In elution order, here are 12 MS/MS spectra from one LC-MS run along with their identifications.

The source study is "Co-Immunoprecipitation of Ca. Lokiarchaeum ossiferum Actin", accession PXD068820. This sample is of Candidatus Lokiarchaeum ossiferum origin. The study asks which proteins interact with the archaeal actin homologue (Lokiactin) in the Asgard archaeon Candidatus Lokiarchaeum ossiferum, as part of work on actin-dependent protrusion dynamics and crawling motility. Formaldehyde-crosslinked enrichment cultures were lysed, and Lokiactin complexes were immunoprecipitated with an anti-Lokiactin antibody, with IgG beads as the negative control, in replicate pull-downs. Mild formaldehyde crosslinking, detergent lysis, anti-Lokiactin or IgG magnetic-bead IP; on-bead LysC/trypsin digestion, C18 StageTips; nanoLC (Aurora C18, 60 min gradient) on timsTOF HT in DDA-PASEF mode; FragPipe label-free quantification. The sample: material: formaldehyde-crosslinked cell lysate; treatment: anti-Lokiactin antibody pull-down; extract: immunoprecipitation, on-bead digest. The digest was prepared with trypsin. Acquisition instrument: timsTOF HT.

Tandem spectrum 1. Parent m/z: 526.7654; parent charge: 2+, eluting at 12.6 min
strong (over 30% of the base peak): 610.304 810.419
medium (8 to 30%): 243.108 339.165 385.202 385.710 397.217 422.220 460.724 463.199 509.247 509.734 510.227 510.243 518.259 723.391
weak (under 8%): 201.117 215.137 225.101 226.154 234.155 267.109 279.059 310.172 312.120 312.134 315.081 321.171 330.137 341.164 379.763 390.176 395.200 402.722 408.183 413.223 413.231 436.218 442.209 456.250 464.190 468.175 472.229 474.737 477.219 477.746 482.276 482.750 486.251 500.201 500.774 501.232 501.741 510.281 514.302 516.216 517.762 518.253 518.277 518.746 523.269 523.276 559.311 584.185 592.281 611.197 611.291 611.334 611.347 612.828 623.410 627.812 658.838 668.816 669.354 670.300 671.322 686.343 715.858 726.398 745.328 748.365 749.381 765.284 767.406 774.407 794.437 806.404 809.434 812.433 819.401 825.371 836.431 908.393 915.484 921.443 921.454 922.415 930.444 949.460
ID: NQSLSTTSSK
Posterior probability: 0.99
Next best: n/a
Elemental formula: C41H73N13O19
Theoretical neutral mass: 1051.5146 Da
Mass error: +1.6 ppm
Intensity explained: 33%
Fragment ions:
b2-H2O	225.10
b2	243.11
b3-H2O	312.13
y3	321.17
b3	330.14
y4	422.22
p-H2O++	517.76
p-NH3++	518.25
y5	523.28
y6	610.30
y7	723.39
y8	810.42
y9-NH3	921.45

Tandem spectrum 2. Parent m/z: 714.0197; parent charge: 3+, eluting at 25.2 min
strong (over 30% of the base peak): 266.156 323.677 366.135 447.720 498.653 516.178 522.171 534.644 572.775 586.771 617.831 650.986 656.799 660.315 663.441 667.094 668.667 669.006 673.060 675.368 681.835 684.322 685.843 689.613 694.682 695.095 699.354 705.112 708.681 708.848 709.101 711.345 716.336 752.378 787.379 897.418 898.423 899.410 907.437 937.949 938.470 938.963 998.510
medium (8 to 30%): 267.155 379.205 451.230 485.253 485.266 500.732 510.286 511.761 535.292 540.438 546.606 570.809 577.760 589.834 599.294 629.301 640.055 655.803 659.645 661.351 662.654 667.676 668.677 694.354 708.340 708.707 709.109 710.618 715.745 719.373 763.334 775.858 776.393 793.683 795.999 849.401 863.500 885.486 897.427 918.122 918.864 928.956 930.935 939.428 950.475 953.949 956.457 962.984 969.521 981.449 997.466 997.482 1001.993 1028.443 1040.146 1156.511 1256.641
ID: HKAEYQENATHLQQDLSK
Posterior probability: 0.99
Next best: n/a
Elemental formula: C91H142N28O32
Theoretical neutral mass: 2139.0345 Da
Mass error: +1.3 ppm
Intensity explained: 16%
Fragment ions:
b2	266.16
b8++	500.73
y9++	535.29
y10++	570.81
b10-H2O++	577.76
b10++	586.77
b5	629.30
p-NH3+++	708.34
b13++	775.86
b15++	897.42
y16-H2O++	928.96
y16++	937.95
b16++	953.95
b17++	997.47
y17++	1001.99

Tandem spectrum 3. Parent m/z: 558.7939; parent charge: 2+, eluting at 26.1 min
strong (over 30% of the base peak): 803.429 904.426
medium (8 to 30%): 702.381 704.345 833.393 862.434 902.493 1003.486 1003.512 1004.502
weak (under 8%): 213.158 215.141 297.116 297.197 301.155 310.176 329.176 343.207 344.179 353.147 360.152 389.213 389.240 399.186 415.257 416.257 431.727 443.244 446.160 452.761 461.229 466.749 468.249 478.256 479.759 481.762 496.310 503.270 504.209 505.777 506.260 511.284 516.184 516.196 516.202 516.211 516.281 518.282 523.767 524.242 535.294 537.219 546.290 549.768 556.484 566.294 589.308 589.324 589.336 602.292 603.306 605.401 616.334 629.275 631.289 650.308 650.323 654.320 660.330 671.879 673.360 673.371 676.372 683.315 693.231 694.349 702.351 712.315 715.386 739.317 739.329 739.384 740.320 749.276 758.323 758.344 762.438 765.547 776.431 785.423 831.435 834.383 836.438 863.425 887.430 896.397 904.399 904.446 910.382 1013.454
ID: IVAEDAEIEK
Posterior probability: 0.99
Next best: n/a
Elemental formula: C48H81N11O19
Theoretical neutral mass: 1115.5710 Da
Mass error: +2.0 ppm
Intensity explained: 30%
Fragment ions:
b2	213.16
y3	389.24
y4	518.28
y5	589.32
y6	704.35
y7	833.39
y8	904.43
y9	1003.49

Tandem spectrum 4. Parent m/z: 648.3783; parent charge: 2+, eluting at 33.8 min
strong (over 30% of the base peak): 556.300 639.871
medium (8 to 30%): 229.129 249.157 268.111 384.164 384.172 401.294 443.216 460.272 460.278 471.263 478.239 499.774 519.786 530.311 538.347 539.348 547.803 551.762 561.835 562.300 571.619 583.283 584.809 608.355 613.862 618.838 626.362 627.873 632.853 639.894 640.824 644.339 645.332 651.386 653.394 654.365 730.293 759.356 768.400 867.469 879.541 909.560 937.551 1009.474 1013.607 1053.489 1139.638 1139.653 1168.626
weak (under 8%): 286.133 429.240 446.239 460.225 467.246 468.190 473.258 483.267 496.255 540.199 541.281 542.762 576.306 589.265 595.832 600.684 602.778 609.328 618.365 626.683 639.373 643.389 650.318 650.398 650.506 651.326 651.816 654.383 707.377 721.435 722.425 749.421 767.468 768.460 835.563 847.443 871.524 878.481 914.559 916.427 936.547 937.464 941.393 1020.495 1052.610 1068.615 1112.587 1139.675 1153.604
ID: RAGPTGLILGNAR
Posterior probability: 0.99
Next best: n/a
Elemental formula: C55H98N20O16
Theoretical neutral mass: 1294.7470 Da
Mass error: -3.8 ppm
Intensity explained: 17%
Fragment ions:
y2-NH3	229.13
b10-NH3++	460.27
b5	483.27
y6-NH3	626.36
p-H2O++	639.37
p-NH3++	639.87
y6	643.39
b9	879.54
y11	1068.62
y12	1139.65

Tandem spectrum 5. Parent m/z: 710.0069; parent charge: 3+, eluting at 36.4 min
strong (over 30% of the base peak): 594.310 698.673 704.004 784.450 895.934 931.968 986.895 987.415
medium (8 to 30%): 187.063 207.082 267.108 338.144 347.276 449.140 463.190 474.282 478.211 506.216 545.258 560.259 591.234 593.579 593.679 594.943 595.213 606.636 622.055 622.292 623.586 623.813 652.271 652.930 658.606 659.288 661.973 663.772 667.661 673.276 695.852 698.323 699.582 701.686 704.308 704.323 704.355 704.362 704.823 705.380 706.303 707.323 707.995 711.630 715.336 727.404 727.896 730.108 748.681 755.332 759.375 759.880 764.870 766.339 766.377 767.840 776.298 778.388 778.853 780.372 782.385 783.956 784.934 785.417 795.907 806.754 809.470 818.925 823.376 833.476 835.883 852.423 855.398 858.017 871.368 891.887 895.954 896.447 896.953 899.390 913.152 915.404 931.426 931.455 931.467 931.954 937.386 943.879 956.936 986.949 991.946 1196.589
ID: EHASWVNMHDHPGALDIAK
Posterior probability: 0.90
Next best: n/a
Elemental formula: C93H138N28O28S
Theoretical neutral mass: 2126.9956 Da
Mass error: +1.5 ppm
Intensity explained: 22%
Fragment ions:
b2	267.11
b3	338.14
b8++	478.21
b11-H2O++	663.77
p-H2O+++	704.00
p-NH3+++	704.32
y14++	759.38
y14++ 13C	759.88
y8	784.45
y15++	852.42
y16++	895.93
b16++	899.39
y17++	931.46
y17++ 13C	931.95
b8-H2O	937.39

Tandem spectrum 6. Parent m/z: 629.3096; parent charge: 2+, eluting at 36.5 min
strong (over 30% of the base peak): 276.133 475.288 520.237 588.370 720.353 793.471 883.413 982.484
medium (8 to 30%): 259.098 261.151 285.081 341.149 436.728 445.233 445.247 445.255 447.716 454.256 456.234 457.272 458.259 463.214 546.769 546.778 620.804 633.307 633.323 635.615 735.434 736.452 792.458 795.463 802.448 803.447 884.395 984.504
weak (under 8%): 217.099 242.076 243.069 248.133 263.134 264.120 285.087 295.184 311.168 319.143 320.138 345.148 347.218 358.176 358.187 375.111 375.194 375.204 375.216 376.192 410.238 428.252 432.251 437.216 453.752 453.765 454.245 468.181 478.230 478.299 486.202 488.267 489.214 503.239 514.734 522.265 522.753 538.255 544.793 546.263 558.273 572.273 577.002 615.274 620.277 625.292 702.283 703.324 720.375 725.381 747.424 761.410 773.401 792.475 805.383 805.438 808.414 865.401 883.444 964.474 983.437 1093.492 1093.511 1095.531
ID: FQVYSIGSDNK
Posterior probability: 0.99
Next best: n/a
Elemental formula: C56H84N14O19
Theoretical neutral mass: 1256.6037 Da
Mass error: +0.7 ppm
Intensity explained: 40%
Fragment ions:
y2	261.15
b2	276.13
b3-NH3	358.18
b3	375.20
y4	463.21
int. QVYS	478.23
y5	520.24
y10-H2O++	546.77
p-NH3++	620.80
b5	625.29
y6	633.32
y7-NH3	703.32
y7	720.35
b6-H2O	720.38
b8-NH3	865.40
y8	883.41
y9-H2O	964.47
y9	982.48
b10-H2O	1093.49
y10-NH3	1093.51

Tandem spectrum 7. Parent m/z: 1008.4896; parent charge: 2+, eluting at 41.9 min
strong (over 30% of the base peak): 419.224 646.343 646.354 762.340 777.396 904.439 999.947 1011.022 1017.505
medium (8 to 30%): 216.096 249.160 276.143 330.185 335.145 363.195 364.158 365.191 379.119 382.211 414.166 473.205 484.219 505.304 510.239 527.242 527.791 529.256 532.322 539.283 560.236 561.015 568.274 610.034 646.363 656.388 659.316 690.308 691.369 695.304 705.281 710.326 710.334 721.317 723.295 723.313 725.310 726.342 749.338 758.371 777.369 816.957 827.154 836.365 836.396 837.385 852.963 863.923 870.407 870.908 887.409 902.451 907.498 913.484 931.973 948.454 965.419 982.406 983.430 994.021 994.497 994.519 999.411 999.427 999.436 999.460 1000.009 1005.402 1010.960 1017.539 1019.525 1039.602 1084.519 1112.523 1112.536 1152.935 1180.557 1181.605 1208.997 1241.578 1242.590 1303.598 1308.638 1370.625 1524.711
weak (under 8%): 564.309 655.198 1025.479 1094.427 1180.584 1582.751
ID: YISQSEQYIEENIANSK
Posterior probability: 0.99
Next best: n/a
Elemental formula: C87H134N22O33
Theoretical neutral mass: 2014.9484 Da
Mass error: +8.1 ppm
Intensity explained: 25%
Fragment ions:
a2	249.16
y4	419.22
y6	646.35
b6-H2O	690.31
y12-H2O++	710.33
y7-NH3	758.37
b7	836.37
y15++	870.41
y15++ 13C	870.91
y8-NH3	887.41
y8	904.44
b8-NH3	982.41
b8	999.44
p-H2O++	999.46
y9	1017.51
b9	1112.52
y10	1180.58
b10	1241.58
y11	1308.64
b11	1370.63
y13	1524.71

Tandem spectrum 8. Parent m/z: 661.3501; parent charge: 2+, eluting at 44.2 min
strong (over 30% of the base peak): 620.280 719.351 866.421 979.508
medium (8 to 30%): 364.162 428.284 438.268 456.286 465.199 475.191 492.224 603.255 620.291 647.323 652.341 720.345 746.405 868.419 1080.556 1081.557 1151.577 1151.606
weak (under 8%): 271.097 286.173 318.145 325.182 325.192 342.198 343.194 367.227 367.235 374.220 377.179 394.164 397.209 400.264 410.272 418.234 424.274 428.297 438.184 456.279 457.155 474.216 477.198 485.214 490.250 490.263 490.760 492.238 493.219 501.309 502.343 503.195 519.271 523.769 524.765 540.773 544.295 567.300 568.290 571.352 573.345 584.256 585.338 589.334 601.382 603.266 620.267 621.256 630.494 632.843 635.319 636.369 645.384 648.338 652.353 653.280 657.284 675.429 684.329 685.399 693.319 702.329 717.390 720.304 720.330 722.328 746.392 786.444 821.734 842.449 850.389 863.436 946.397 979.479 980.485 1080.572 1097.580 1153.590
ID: GIATLFVQQGC[Carbamidomethyl]K
Posterior probability: 0.99
Next best: n/a
Elemental formula: C58H96N16O17S
Theoretical neutral mass: 1320.6860 Da
Mass error: -0.3 ppm
Intensity explained: 48%
Fragment ions:
int. IAT	286.17
b4-H2O	325.19
b4	343.19
y3	364.16
a5	428.28
b5-H2O	438.27
b5	456.28
y4-NH3	475.19
y8++	490.25
y4	492.22
y9++	540.77
y10-H2O++	567.30
b6-H2O	585.34
y5-NH3	603.26
y5	620.28
y11++	632.84
p-H2O++	652.34
y6-NH3	702.33
y6	719.35
y7	866.42
y8	979.51
y9	1080.56
y10	1151.58
Likely interfering peptide: ATYEIVQVMGGR (2+), giving b4 465.20, y5 519.27, y6 647.32, y7 746.39

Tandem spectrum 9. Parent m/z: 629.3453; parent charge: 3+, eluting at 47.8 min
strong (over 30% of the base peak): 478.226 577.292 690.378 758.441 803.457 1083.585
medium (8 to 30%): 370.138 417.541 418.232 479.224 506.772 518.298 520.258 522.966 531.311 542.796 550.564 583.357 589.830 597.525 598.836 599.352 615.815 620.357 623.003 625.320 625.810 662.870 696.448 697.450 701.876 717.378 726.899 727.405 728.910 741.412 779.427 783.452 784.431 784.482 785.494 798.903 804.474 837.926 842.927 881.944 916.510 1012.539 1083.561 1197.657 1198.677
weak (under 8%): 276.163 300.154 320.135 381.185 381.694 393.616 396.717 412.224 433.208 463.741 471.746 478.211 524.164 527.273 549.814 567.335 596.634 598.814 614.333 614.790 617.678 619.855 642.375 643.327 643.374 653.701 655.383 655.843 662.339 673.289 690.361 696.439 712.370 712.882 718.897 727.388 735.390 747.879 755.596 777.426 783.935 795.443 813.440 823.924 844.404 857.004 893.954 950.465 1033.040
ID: VRDVLLSGGDALLVSDTR
Posterior probability: 0.90
Next best: n/a
Elemental formula: C80H140N24O28
Theoretical neutral mass: 1885.0269 Da
Mass error: -6.8 ppm
Intensity explained: 36%
Fragment ions:
y2	276.16
int. DAL	300.15
y4	478.23
b10++	506.77
y5	577.29
b5	583.36
b12-H2O++	589.83
b12++	598.84
b13++	655.38
y6	690.38
b6	696.44
y7	803.46
b10	1012.54
b11	1083.59

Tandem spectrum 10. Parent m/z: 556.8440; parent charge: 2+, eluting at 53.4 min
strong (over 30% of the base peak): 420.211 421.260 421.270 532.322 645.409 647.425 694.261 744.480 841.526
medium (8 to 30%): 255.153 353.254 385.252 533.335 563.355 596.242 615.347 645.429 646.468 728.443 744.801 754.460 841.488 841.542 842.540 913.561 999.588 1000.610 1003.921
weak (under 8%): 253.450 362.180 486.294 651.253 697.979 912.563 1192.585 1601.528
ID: ISAPVLFIPR
Posterior probability: 0.99
Next best: n/a
Elemental formula: C54H89N13O12
Theoretical neutral mass: 1111.6754 Da
Mass error: -1.7 ppm
Intensity explained: 48%
Fragment ions:
y3	385.25
y7++	421.27
y4	532.32
b6-H2O	563.36
y5	645.41
b7	728.44
y6	744.48
b8	841.53
y8	912.56
y9	999.59

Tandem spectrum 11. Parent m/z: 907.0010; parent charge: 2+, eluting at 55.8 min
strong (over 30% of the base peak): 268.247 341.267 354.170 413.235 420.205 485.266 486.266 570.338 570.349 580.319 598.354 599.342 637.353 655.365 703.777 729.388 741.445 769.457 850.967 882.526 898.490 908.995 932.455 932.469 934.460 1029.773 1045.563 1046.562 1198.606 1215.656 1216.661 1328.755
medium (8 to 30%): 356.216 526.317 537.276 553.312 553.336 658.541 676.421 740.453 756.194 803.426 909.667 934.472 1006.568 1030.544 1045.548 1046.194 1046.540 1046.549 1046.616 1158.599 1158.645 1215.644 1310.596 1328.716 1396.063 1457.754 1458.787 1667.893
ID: ILEELGIIEEIREEK
Posterior probability: 0.99
Next best: n/a
Elemental formula: C80H137N19O28
Theoretical neutral mass: 1811.9880 Da
Mass error: -0.3 ppm
Intensity explained: 29%
Fragment ions:
b3	356.22
b4	485.27
a5	570.35
b5	598.35
b6-H2O	637.35
b6	655.37
y12++	729.39
y6	803.43
p-NH3++	898.49
y7	932.47
y8	1045.55
y9	1158.65
y10	1215.66
y10 13C	1216.66
y11	1328.76

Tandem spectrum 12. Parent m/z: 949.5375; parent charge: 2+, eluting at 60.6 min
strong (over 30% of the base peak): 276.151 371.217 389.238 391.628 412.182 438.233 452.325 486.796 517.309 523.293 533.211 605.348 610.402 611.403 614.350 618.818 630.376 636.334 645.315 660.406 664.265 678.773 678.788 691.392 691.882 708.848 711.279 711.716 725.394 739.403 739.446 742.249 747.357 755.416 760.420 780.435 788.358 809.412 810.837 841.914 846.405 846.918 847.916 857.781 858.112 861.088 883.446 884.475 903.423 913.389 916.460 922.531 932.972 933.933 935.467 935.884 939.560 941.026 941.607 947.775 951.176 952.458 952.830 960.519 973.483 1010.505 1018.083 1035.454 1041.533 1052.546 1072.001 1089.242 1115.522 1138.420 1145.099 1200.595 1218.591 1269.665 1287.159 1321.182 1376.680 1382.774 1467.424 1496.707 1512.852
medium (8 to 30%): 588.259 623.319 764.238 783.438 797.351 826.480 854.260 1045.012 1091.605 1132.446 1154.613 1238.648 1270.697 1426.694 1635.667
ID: RNILIESLAEELQIEK
Posterior probability: 0.90
Next best: n/a
Elemental formula: C83H144N22O28
Theoretical neutral mass: 1897.0520 Da
Mass error: +4.4 ppm
Intensity explained: 13%
Fragment ions:
y2	276.15
y3	389.24
b5	610.40
y5	630.38
b12++	691.39
b6	739.45
b13++	755.42
b7	826.48
b8-NH3	922.53
b8	939.56
p-NH3++	941.03